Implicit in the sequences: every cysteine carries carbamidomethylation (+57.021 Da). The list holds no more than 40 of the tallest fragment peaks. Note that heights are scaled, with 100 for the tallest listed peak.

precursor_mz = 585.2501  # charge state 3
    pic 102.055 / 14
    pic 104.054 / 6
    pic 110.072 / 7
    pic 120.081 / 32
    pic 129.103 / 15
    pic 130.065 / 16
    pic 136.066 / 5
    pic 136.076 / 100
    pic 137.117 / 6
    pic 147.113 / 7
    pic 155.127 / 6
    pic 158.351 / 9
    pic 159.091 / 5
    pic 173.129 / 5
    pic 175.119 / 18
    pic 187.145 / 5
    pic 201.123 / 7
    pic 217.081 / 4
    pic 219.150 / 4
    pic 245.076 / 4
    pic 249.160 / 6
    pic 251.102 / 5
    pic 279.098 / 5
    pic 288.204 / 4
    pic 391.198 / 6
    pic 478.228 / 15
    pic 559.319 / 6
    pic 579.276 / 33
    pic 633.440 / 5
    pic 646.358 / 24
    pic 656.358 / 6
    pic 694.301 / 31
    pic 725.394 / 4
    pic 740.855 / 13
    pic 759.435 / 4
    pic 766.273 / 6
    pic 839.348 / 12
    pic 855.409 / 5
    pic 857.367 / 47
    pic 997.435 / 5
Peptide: EDMSGYTIYDTSTDR (prob. 99%)
Mods: none | Molecular formula: C72H108N18O31S | Share of listed intensity explained: 59% | Bond coverage: 7 of 14 | Protein's organism: Homo sapiens | Precursor neutral mass: 1752.728 Da | Stretches of unproven order: E1-D2, M3-I8, T13-D14
Peak assignments:
    pic 102.055 / 14 = a1
    pic 104.054 / 6 = imm. M
    pic 110.072 / 7 = n/a
    pic 120.081 / 32 = n/a
    pic 129.103 / 15 = n/a
    pic 130.065 / 16 = n/a
    pic 136.066 / 5 = n/a
    pic 136.076 / 100 = imm. Y
    pic 137.117 / 6 = n/a
    pic 147.113 / 7 = n/a
    pic 155.127 / 6 = n/a
    pic 158.351 / 9 = n/a
    pic 159.091 / 5 = n/a
    pic 173.129 / 5 = n/a
    pic 175.119 / 18 = y1
    pic 187.145 / 5 = n/a
    pic 201.123 / 7 = n/a
    pic 217.081 / 4 = a2
    pic 219.150 / 4 = n/a
    pic 245.076 / 4 = b2
    pic 249.160 / 6 = n/a
    pic 251.102 / 5 = YD-CO internal
    pic 279.098 / 5 = YD internal
    pic 288.204 / 4 = n/a
    pic 391.198 / 6 = y3
    pic 478.228 / 15 = y4
    pic 559.319 / 6 = n/a
    pic 579.276 / 33 = y5
    pic 633.440 / 5 = n/a
    pic 646.358 / 24 = n/a
    pic 656.358 / 6 = n/a
    pic 694.301 / 31 = y6
    pic 725.394 / 4 = n/a
    pic 740.855 / 13 = n/a
    pic 759.435 / 4 = n/a
    pic 766.273 / 6 = b7-H2O
    pic 839.348 / 12 = y7-H2O
    pic 855.409 / 5 = n/a
    pic 857.367 / 47 = y7
    pic 997.435 / 5 = n/a

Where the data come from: Origin (species): Homo sapiens. The protein sample was treated with trypsin for digestion. Peptides were fragmented with HCD.